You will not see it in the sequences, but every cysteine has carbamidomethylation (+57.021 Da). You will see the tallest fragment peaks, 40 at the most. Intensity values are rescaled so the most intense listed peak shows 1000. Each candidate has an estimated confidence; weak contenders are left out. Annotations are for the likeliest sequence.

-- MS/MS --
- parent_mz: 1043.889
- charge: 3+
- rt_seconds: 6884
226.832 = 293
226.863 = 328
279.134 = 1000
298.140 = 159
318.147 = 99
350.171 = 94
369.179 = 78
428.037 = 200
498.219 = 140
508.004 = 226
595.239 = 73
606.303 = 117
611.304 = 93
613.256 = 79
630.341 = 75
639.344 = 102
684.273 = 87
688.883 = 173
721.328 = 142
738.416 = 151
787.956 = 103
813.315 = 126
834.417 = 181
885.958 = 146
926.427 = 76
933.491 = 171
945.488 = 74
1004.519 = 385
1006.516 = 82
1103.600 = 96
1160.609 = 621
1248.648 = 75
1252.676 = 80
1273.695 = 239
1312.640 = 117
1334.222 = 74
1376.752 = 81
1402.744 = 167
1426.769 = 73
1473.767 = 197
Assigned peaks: 279.134 [y2]; 350.171 [y3]; 630.341 [b12-18(2+)]; 639.344 [b12(2+)]; 688.883 [b13(2+)]; 738.416 [b14(2+)]; 787.956 [b15(2+)]; 1252.676 [b25(2+)]; 1312.640 [y12]; 1334.222 [b26(2+)]; 1376.752 [b13]
Peptide call: KLEEHGALANTIVVVATASESAALQYLAPY, probability 90%
Theoretical neutral mass: 3128.6394 Da | Taxon: Escherichia coli

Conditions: Species: Escherichia coli. The sample: material: cells. Digestion enzyme: trypsin. Precursors were fragmented using HCD.